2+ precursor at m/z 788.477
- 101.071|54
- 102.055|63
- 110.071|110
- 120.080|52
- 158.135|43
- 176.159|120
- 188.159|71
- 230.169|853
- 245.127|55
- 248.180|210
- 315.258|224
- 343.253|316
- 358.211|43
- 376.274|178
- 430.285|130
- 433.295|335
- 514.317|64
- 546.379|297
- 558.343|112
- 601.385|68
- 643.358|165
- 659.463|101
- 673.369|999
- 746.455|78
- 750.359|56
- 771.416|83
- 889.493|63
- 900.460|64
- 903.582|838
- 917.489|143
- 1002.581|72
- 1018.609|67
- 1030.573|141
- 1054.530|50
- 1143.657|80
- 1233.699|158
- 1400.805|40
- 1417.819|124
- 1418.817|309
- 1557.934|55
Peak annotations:
376.274: y1 +K(tmt)
433.295: y2 +G
546.379: y3 +L
659.463: y4 +I
903.582: y6 +PF
1018.609: y7 +D
1233.699: y9 +SQ
343.253: b1 +(tmt)-I
430.285: b2 +S
558.343: b3 +Q
673.369: b4 +D
917.489: b6 +PF
1030.573: b7 +I
1143.657: b8 +L
900.460: b6-17
315.258: a1
889.493: a6
1002.581: a7
245.127: int. PF
358.211: int. PFI
101.071: imm Q
120.080: imm F
230.169: whole tag
Possible peptides:
1. (tmt)-ISQDPFILGK(tmt) (99%)
Modifications: a TMT 6/10/11-plex tag on the N-terminus and a TMT 6/10/11-plex tag on K10
Elemental formula: C68[13C]8H124N14[15N]2O19
Matched intensity: 76%
Bond coverage: 8 of 9
Precursor neutral mass: 1574.939 Da

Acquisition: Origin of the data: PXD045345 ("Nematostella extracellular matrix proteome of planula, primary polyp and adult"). The sample was prepared from Nematostella vectensis. The sample: material: decellularized mesoglea (extracellular matrix). Proteins were cut into peptides with trypsin. These spectra were measured on Q Exactive.